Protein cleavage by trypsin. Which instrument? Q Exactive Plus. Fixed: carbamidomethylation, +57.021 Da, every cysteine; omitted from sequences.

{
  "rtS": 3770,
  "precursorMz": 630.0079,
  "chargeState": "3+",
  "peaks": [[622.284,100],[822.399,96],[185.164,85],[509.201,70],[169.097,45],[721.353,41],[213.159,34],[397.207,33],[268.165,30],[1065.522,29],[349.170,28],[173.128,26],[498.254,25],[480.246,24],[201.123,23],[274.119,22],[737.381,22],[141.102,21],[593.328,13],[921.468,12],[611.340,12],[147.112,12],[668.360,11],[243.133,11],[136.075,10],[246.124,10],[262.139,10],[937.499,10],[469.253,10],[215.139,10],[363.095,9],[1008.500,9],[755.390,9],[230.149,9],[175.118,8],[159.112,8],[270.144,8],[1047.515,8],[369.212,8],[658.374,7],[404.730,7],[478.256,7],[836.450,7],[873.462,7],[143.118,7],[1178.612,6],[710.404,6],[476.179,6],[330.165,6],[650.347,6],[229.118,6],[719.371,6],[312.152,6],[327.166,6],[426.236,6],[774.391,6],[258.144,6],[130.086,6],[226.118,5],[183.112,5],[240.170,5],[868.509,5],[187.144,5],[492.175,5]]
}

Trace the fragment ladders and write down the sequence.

Precursor neutral mass is 1887.002 Da (m/z 630.0079, charge state 3+).

y ions in order from the C-terminus, measured from water plus a proton (19.018):
y1 147.112: +128.094 = K
y2 262.139: +115.027 = D
y3 349.170: +87.031 = S
y4 509.201: +160.031 = C(+57.02)
y5 622.284: +113.083 = L/I
y6 721.353: +99.069 = V
y7 822.399: +101.046 = T
y8 921.468: +99.069 = V
y9 1008.500: +87.032 = S
y10 1065.522: +57.022 = G
y11 1178.612: +113.090 = L/I
Step from the last y ion to MH+: 709.40 = a stretch of undetermined residues

For the b series, read from the N-terminus and start from a proton (1.007):
b2 213.159: +212.152 = possibly L/I + V (order not shown)
b 710.404: +497.245 = a stretch of undetermined residues

That gives [212.152][497.245]LGSVTVLCSDK; these steps do not settle the rest. L is written for L/I.

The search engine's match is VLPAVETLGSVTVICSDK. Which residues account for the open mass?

Gap 212.152 -> VL (212.152)
Gap 497.245 -> PAVET (497.249)
The peptide's calculated mass is 1887.002 Da.

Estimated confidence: 99%
Assignments: 130.086 y1-NH3, 141.102 int(PA-CO), 147.112 y1, 169.097 int(PA), 173.128 int(VT-CO), 183.112 int(VT-H2O), 185.164 a2, 187.144 int(TL-CO), 201.123 int(VT), 213.159 b2, 215.139 int(TL), 229.118 int(VE), 246.124 int(IC-CO), 258.144 int(LGS), 262.139 y2, 268.165 int(PAV), 274.119 int(IC), 312.152 int(VET-H2O), 330.165 int(VET), 349.170 y3, 363.095 int(CSD), 397.207 int(PAVE), 476.179 int(ICSD), 492.175 y4-NH3, 498.254 int(PAVET), 509.201 y4, 611.340 int(PAVETL), 622.284 y5, 710.404 b7, 721.353 y6, 822.399 y7, 921.468 y8, 1008.500 y9, 1047.515 y10-H2O, 1065.522 y10, 1178.612 y11